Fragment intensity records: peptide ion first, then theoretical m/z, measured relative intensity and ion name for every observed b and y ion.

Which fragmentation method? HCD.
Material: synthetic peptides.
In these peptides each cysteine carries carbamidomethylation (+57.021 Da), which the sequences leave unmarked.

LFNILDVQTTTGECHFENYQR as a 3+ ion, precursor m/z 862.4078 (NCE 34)
175.12 32 y1
261.16 59 b2
303.18 15 y2
375.20 100 b3
466.24 14 y3
488.29 16 b4
497.23 4 y7++
577.25 3 y8++
580.28 32 y4
601.37 2 b5
670.28 10 y10++
709.33 27 y5
720.80 13 y11++
771.33 13 y12++
821.85 23 y13++
856.39 42 y6
885.88 11 y14++
935.41 14 y15++
992.93 20 y16++
993.45 45 y7
1049.47 20 y17++
1106.01 3 y18++
1153.48 35 y8
1163.03 4 y19++
1282.53 14 y9
1339.55 48 y10
1440.60 40 y11
1541.64 29 y12
1642.69 29 y13
1770.75 8 y14
1869.82 1 y15
1984.85 2 y16

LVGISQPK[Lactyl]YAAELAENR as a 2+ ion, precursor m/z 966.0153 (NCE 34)
175.12 53 y1
213.16 21 b2
270.18 40 b3
289.16 8 y2
667.34 7 y11++
802.41 18 y7
873.44 20 y8
1036.51 24 y9
1333.67 100 y11
1548.77 22 y13

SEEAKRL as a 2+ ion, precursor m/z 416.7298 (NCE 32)
132.10 2 y1
217.08 45 b2
244.17 4 y4++
288.20 14 y2
308.69 3 y5++
346.12 4 b3
373.21 6 y6++
416.30 64 y3
487.34 48 y4
616.38 100 y5
745.42 9 y6

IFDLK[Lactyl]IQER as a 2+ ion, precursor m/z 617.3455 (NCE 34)
175.12 100 y1
261.16 35 b2
273.16 4 y4++
304.16 5 y2
373.21 6 y5++
376.19 59 b3
432.22 19 y3
489.27 4 b4
545.30 36 y4
689.39 5 b5
745.42 31 y5
858.50 19 y6
930.53 14 b7
973.53 40 y7
1120.60 31 y8

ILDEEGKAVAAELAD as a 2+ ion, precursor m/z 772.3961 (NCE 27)
134.04 8 y1
205.08 41 y2
227.18 34 b2
318.17 24 y3
342.20 14 b3
447.21 8 y4
471.24 8 b4
478.26 2 b9++
513.78 15 b10++
518.25 4 y5
549.30 32 b11++
589.28 6 y6
600.29 14 b5
613.82 100 b12++
657.31 3 b6
670.36 15 b13++
688.35 1 y7
705.88 2 b14++
785.40 6 b7
856.44 12 b8
944.50 6 y10
955.51 29 b9
1026.55 19 b10
1073.55 3 y11
1097.58 20 b11
1202.59 2 y12
1226.63 65 b12
1317.62 12 y13
1339.71 10 b13
1430.70 1 y14

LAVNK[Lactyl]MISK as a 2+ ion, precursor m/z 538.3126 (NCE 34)
147.11 18 y1
185.13 87 b2
234.14 33 y2
284.20 5 b3
347.23 23 y3
396.72 4 y6++
446.25 6 y7++
478.27 32 y4
598.36 3 b5
678.39 34 y5
729.40 6 b6
792.43 100 y6
891.50 83 y7
962.53 53 y8

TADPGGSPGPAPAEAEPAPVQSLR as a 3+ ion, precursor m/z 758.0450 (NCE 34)
175.12 36 y1
288.20 30 y2
350.21 5 y6++
375.24 9 y3
499.21 3 b6
586.25 4 b7
602.36 5 y5
699.41 100 y6
766.91 27 y15++
996.55 12 y9
1435.75 3 y14
1532.81 8 y15

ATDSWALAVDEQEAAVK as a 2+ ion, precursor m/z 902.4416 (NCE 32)
147.11 23 y1
173.09 21 b2
246.18 18 y2
288.12 17 b3
317.22 29 y3
375.15 38 b4
388.26 45 y4
517.30 24 y5
561.23 18 b5
632.27 23 b6
645.36 17 y6
745.35 11 b7
774.40 30 y7
816.39 7 b8
889.43 59 y8
915.46 2 b9
988.49 65 y9
1059.53 100 y10
1172.62 62 y11
1243.65 55 y12
1429.73 8 y13
1516.76 1 y14

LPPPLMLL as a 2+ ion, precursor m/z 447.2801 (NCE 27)
132.10 46 y1
211.14 8 b2
245.19 22 y2
308.20 4 b3
405.25 16 b4
518.33 23 b5
649.37 100 b6
683.42 8 y6
762.46 35 b7
780.47 4 y7

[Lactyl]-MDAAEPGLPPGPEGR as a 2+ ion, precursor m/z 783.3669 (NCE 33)
175.12 13 y1
232.14 5 y2
355.19 8 y7++
612.31 6 y6
709.36 92 y7
976.52 100 y10
1105.56 10 y11
1176.60 8 y12

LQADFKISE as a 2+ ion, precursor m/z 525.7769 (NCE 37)
148.06 91 y1
235.09 64 y2
242.15 100 b2
313.19 13 b3
428.21 8 b4
476.27 57 y4
623.34 37 y5
703.38 9 b6
738.37 27 y6
809.40 32 y7
937.46 9 y8

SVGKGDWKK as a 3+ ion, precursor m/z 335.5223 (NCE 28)
147.11 32 y1
187.11 16 b2
231.15 14 y3++
275.21 17 y2
317.17 4 y5++
372.22 2 b4
381.22 13 y6++
409.73 95 y7++
459.26 17 y8++
461.29 31 y3
544.27 15 b6
576.31 5 y4
633.34 100 y5
761.43 2 y6
818.45 10 y7

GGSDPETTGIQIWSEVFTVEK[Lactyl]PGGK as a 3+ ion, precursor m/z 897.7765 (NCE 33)
147.11 11 y1
204.13 5 y2
261.16 8 y3
317.11 8 b4
358.21 100 y4
444.25 4 y8++
558.32 26 y5
644.25 7 b7
687.37 24 y6
745.30 9 b8
786.44 26 y7
802.32 4 b9
887.48 34 y8
915.41 11 b10
1034.55 39 y9
1043.46 19 b11
1133.62 7 y10
1156.55 29 b12
1262.66 5 y11
1349.69 4 y12
1535.77 4 y13
1558.70 4 b15

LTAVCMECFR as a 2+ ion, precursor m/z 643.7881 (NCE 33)
175.12 12 y1
215.14 14 b2
286.18 8 b3
322.19 4 y2
385.24 3 b4
451.67 8 y6++
482.22 13 y3
501.20 3 y7++
611.26 20 y4
742.30 35 y5
902.33 100 y6
1001.40 42 y7
1072.44 54 y8
1173.48 13 y9